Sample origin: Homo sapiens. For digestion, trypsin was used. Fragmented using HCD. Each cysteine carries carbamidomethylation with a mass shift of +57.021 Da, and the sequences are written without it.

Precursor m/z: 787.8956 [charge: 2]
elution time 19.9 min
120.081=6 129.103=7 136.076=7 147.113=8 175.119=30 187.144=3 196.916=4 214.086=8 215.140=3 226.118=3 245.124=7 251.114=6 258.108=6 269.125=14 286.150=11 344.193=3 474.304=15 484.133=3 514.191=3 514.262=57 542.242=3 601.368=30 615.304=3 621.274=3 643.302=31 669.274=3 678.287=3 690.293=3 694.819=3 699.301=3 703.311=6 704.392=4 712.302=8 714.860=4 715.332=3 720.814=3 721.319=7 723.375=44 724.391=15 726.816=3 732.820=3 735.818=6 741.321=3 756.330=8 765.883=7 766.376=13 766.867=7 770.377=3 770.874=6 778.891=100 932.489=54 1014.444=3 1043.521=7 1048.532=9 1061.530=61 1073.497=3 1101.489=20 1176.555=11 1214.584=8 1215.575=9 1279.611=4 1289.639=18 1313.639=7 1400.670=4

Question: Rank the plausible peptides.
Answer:
1. ERLDQ[Deamidated]PMTEIVSR | 99%

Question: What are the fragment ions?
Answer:
y1	175.12
y2-NH3	245.12
b2-NH3	269.13
b2	286.15
y3-NH3	344.19
y4	474.30
b4	514.26
b9-H2O 2+	542.24
b5	643.30
y6	704.39
y12-NH3 2+	714.86
y12 2+	723.38
prec-H2O 2+	778.89
y8	932.49
y9-H2O	1043.52
y9	1061.53
a9	1073.50
b9	1101.49
y10	1176.56
b10	1214.58
y11	1289.64
b11	1313.64
b12	1400.67

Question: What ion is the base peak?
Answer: What appears at m/z 778.891 is prec-H2O 2+, namely the whole peptide after loss of water.

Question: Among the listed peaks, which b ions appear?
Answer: b2, b4, b5, b9, b10, b11 and b12.

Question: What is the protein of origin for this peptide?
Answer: Ubiquitin-like modifier-activating enzyme 1 (UBA1, P22314), residues 1009 to 1021.